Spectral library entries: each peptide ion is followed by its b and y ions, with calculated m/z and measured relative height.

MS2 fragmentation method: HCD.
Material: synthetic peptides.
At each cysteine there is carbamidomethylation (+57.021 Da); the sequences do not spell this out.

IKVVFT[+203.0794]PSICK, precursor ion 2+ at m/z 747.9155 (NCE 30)
604.312 | 100.00 = y5,
242.186 | 95.02 = b2,
341.255 | 54.98 = b3,
307.143 | 31.01 = y2,
440.323 | 18.01 = b4,
147.113 | 16.00 = y1,
1154.576 | 16.00 = y8,
1055.508 | 15.00 = y7,
1253.645 | 15.00 = y9,
587.392 | 10.00 = b5,
538.305 | 5.00 = b8++

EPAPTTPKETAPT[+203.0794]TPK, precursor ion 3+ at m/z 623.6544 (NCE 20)
746.393 | 100.00 = y5,
786.412 | 47.00 = y13++,
373.700 | 37.99 = y5++,
821.930 | 24.00 = y14++,
636.838 | 21.00 = y10++,
822.436 | 16.00 = b8,
817.430 | 11.00 = y6,
687.362 | 8.00 = y11++,
562.285 | 7.00 = b11++,
737.885 | 7.00 = y12++,
918.478 | 7.00 = y7,
1047.521 | 4.00 = y8,
298.140 | 3.00 = b3,
244.166 | 2.00 = y2,
409.219 | 2.00 = y6++,
227.103 | 1.00 = b2

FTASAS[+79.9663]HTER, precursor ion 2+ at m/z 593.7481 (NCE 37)
175.119 | 100.00 = y1,
249.123 | 85.01 = b2,
542.268 | 60.01 = y4,
405.209 | 42.99 = y3,
434.171 | 18.99 = y7++,
469.690 | 18.01 = y8++,
867.336 | 18.01 = y7,
304.162 | 17.00 = y2,
938.373 | 12.00 = y8

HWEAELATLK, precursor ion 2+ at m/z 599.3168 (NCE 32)
324.146 | 100.00 = b2,
874.488 | 87.99 = y8,
1060.567 | 79.00 = y9,
147.113 | 58.01 = y1,
653.268 | 36.01 = b5,
260.197 | 35.01 = y2,
837.389 | 34.01 = b7,
766.352 | 33.01 = b6,
361.245 | 32.01 = y3,
745.445 | 30.00 = y7,
938.437 | 29.00 = b8,
432.282 | 18.99 = y4,
545.366 | 17.00 = y5,
453.188 | 14.00 = b3,
524.225 | 9.00 = b4,
469.722 | 8.00 = b8++,
674.408 | 8.00 = y6,
383.680 | 7.00 = b6++,
419.198 | 7.00 = b7++,
530.787 | 3.00 = y9++,
526.264 | 2.00 = b9++

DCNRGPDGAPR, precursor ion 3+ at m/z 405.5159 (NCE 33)
470.241 | 100.00 = y9++,
400.230 | 91.02 = y4,
272.172 | 43.99 = y2,
515.257 | 32.01 = y5,
175.119 | 26.00 = y1,
413.220 | 24.00 = y8++,
550.257 | 22.00 = y10++,
603.230 | 14.00 = b5,
669.331 | 13.00 = y7,
612.310 | 9.00 = y6,
276.065 | 4.00 = b2,
306.659 | 4.00 = y6++,
343.209 | 4.00 = y3,
700.283 | 4.00 = b6

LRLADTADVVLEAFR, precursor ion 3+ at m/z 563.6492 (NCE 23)
635.351 | 100.00 = y5,
522.267 | 71.00 = y4,
478.264 | 54.00 = b9++,
734.420 | 43.99 = y6,
856.452 | 42.99 = b8,
955.521 | 38.99 = b9,
527.798 | 37.99 = b10++,
428.730 | 35.01 = b8++,
393.224 | 24.00 = y3,
318.179 | 17.00 = y5++,
367.713 | 16.00 = y6++,
1054.589 | 16.00 = b10,
322.187 | 12.00 = y2,
584.340 | 10.00 = b11++,
741.425 | 7.00 = b7,
948.515 | 6.00 = y8,
648.862 | 5.00 = b12++,
670.388 | 5.00 = b6,
175.119 | 4.00 = y1,
371.216 | 4.00 = b7++,
417.248 | 4.00 = y7++,
833.488 | 4.00 = y7,
569.341 | 3.00 = b5,
335.698 | 2.00 = b6++,
454.314 | 2.00 = b4,
684.380 | 2.00 = b13++,
474.761 | 1.00 = y8++

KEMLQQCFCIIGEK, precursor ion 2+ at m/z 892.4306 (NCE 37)
333.177 | 100.00 = y3,
446.261 | 68.99 = y4,
147.113 | 49.00 = y1,
258.145 | 49.00 = b2,
389.185 | 29.00 = b3,
1026.475 | 25.00 = y8,
1225.516 | 22.00 = b9,
559.345 | 21.00 = y5,
719.376 | 21.00 = y6,
866.444 | 18.99 = y7,
502.269 | 18.01 = b4,
1154.533 | 16.00 = y9,
1065.486 | 15.00 = b8,
276.155 | 12.00 = y2,
630.328 | 11.00 = b5,
758.387 | 11.00 = b6,
918.417 | 10.00 = b7,
1282.592 | 9.00 = y10,
1338.600 | 9.00 = b10,
459.712 | 4.00 = b7++,
1395.676 | 3.00 = y11